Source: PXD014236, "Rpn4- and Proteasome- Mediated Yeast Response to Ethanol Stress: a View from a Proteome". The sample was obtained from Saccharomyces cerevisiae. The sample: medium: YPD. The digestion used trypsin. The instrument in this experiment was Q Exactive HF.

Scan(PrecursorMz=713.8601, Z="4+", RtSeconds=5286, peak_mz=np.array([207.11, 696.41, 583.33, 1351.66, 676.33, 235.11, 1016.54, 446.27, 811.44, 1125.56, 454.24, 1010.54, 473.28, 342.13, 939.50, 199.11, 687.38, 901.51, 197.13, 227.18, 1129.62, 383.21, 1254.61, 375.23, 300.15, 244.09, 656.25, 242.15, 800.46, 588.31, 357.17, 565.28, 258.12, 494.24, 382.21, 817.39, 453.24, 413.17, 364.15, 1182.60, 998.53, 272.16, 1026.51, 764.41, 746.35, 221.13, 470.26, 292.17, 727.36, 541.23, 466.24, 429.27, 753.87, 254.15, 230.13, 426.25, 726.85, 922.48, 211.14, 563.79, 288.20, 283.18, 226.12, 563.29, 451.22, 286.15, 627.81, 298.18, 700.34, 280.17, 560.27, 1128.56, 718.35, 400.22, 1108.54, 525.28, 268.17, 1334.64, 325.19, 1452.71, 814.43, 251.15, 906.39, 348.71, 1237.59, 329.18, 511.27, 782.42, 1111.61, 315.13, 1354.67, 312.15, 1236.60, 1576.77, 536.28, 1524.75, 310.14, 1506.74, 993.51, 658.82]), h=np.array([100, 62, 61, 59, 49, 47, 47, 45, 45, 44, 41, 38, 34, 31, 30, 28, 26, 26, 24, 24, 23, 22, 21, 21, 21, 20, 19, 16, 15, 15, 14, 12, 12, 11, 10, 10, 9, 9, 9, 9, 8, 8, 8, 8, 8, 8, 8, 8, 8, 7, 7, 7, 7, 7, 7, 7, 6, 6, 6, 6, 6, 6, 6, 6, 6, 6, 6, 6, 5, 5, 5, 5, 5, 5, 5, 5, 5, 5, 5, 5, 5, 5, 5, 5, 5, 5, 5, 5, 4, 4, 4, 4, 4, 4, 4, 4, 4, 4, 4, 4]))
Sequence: AYEPVWAIGTGLAATPEDAQDIHASIR
Probability correct: 99%
Mods: none; Calculated mass: 2851.4141 Da; Intensity explained: 69%; Bond coverage: 17 of 26; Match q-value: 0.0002; Residues whose order the peaks leave open: A1-Y2, P4-V5, I8-A14, I26-R27
Peak annotations: 288.20 = y2; 375.23 = y3; 446.27 = y4; 583.33 = y5; 292.17 = y5^2; 696.41 = y6; 348.71 = y6^2; 811.44 = y7; 939.50 = y8; 1010.54 = y9; 1125.56 = y10; 563.29 = y10^2; 1254.61 = y11; 627.81 = y11^2; 1351.66 = y12; 676.33 = y12^2; 451.22 = y12^3; 1452.71 = y13; 726.85 = y13^2; 235.11 = b2; 364.15 = b3; 560.27 = b5; 746.35 = b6; 817.39 = b7; 922.48 = y8-NH3; 993.51 = y9-NH3; 1108.54 = y10-NH3; 1236.60 = y11-H2O; 1237.59 = y11-NH3; 1334.64 = y12-NH3; 1576.77 = y15-H2O; 207.11 = a2; 718.35 = a6; 197.13 = internal PV; 199.11 = internal TP; 230.13 = internal WA-CO; 242.15 = internal AIG; 244.09 = internal QD; 251.15 = internal IH; 254.15 = internal IGT-H2O; 258.12 = internal WA; 272.16 = internal IGT; 286.15 = internal VW; 315.13 = internal DAQ; 329.18 = internal IGTG; 342.13 = internal PED; 357.17 = internal QDI; 383.21 = internal PVW; 413.17 = internal PEDA; 454.24 = internal PVWA; 541.23 = internal PEDAQ; 656.25 = internal PEDAQD; 563.79 = y10^2 13C; 727.36 = y13^2 13C